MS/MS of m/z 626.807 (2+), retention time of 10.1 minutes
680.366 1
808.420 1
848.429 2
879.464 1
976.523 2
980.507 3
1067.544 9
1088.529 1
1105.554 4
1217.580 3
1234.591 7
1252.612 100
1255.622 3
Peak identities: 680.366 = y5; 808.420 = y6 +Q; 879.464 = y7 +A; 980.507 = y8 +T; 1067.544 = y9 +S; 848.429 = b8; 976.523 = b9 +K; 1105.554 = b10 +E; 1088.529 = b10-NH3; 1252.612 = prec
Hits:
#1 GQSTAQKFKEE	0.99
Mods: none
Chemical formula: C53H85N15O20
Bond coverage: 8 of 10
Taxon: Caenorhabditis elegans
Precursor neutral mass: 1251.599 Da
Residues the ladder does not order: G1-Q2, K7-F8

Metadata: organism=Caenorhabditis elegans. The digesting enzyme was Glu-C.